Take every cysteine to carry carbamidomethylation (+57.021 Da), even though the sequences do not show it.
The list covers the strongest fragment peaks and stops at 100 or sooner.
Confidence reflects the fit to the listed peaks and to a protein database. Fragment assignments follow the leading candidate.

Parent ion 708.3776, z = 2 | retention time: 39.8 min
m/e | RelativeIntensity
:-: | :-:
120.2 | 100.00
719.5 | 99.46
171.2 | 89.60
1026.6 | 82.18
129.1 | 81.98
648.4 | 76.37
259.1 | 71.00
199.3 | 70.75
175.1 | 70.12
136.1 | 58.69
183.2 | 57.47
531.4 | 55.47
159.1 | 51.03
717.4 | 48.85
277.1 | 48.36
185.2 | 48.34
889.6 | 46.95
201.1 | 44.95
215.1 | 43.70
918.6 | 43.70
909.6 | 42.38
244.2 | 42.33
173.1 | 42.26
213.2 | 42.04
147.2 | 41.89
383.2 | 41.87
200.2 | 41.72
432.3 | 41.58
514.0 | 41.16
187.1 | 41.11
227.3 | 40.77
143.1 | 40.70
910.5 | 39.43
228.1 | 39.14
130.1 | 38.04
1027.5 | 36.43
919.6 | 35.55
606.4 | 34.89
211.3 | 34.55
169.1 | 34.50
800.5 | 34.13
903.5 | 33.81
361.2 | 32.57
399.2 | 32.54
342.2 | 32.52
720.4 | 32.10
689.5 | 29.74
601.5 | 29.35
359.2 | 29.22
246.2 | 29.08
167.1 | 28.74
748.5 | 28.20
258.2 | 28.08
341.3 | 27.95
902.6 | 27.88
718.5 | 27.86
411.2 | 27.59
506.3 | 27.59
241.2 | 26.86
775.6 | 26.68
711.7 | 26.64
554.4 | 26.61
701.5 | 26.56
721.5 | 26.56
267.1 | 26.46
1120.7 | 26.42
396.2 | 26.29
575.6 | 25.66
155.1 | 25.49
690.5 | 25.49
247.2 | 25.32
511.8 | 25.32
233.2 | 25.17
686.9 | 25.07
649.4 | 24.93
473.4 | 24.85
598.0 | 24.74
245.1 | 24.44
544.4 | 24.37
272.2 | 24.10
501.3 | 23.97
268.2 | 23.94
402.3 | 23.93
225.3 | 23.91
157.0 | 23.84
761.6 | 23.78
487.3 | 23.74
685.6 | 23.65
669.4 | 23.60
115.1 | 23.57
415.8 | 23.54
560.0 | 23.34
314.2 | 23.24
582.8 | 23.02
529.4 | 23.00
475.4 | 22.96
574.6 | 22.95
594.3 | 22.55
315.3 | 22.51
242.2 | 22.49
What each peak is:
129.1	y1-H2O
147.2	y1
246.2	y2
259.1	b2-H2O
277.1	b2
341.3	y3-H2O
359.2	y3
473.4	y4
487.3	b4
514.0	y9++
685.6	y6
800.5	y7
1026.6	y9
1027.5	y9 13C
Peptide candidates:
1. EM(+15.99)LPEDVINIVK	90%
Calculated monoisotopic mass: 1414.7378 Da
Error: +2.0 ppm
Intensity explained: 16%
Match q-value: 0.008
Neutral mass: 1414.741 Da

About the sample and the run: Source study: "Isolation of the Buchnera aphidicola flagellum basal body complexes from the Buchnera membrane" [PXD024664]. The biological source of the sample is Buchnera aphidicola str. APS (Acyrthosiphon pisum). The digesting enzyme was trypsin. The mass spectrometer used for acquisition was Orbitrap Fusion. Low-resolution MS/MS; allow 0.5 m/z on fragment masses.